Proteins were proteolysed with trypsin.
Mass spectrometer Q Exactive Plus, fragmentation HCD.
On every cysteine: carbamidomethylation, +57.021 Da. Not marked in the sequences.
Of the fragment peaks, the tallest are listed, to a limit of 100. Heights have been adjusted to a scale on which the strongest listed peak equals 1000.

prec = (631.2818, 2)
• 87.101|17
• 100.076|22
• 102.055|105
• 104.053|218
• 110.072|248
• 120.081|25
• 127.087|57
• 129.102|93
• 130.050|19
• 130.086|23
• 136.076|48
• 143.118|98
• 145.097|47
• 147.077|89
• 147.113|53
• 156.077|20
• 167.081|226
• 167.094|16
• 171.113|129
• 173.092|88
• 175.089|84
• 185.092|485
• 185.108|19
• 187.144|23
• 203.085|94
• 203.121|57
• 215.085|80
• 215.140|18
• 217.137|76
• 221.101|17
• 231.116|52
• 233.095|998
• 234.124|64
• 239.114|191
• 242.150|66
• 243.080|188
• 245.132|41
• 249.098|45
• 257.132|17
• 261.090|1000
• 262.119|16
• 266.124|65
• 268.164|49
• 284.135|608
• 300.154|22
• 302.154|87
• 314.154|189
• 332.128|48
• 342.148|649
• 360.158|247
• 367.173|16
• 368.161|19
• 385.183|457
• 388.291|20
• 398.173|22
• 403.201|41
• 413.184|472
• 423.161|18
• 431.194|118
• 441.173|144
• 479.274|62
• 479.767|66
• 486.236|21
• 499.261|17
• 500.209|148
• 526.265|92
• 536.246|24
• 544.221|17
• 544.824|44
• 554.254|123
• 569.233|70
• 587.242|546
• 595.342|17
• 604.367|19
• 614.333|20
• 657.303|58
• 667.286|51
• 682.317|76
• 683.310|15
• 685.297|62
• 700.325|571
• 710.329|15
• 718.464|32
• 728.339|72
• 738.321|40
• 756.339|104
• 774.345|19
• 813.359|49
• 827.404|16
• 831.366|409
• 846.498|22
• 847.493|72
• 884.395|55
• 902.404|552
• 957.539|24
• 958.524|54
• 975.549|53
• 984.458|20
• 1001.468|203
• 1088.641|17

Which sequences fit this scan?
EMVAMLSDTHQ [very strong, 99%]

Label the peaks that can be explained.
a1	102.06
imm M	104.05
imm H	110.07
y1-NH3	130.05
internal VA-CO	143.12
y1	147.08
internal VA	171.11
internal AM-CO	175.09
internal AM	203.09
internal MV-CO	203.12
internal ML-CO	217.14
internal TH-H2O	221.10
internal MV	231.12
a2	233.10
internal TH	239.11
b2-H2O	243.08
internal ML	245.13
b2	261.09
y2-H2O	266.12
y2	284.14
internal MVA	302.15
b3-H2O	342.15
b3	360.16
y3-H2O	367.17
y3	385.18
a4	403.20
b4-H2O	413.18
b4	431.19
internal SDTH	441.17
y4	500.21
b5-H2O	544.22
y5-H2O	569.23
y5	587.24
b6-H2O	657.30
y6-H2O	682.32
y6	700.33
y7-H2O	813.36
y7	831.37
y8-H2O	884.40
y8	902.40
y9	1001.47